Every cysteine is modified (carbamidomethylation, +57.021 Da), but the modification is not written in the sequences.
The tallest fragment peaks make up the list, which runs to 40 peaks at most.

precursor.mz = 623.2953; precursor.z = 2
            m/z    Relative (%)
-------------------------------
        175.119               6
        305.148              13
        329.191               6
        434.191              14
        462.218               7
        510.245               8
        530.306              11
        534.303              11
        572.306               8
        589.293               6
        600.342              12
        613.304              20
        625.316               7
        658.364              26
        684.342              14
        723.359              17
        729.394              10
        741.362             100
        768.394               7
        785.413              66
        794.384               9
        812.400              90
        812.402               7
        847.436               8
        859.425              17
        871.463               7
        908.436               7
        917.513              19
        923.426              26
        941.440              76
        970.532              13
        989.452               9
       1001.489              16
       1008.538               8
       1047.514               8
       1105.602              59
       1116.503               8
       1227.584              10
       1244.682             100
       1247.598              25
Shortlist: {"(fo)-YIEAGATEHAR": 0.80}
Observed mass: 1244.576 Da
Annotation: 741.362 [y7], 812.400 [y8], 941.440 [y9], 923.426 [y9-H2O], 613.304 [y5], 723.359 [y7-H2O], 434.191 [b3], 684.342 [y6], 305.148 [b2], 794.384 [y8-H2O], 462.218 [y9-H2O++], 175.119 [y1]

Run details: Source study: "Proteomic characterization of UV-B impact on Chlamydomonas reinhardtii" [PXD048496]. Species sampled: Chlamydomonas reinhardtii. Conditions of this sample: material: cells, membrane-enriched pellet; treatment: control (UV-B blocked); time: 16 h; medium: High Salt Medium. Protein digestion was performed with trypsin. Mass spectrometer used: Q Exactive HF.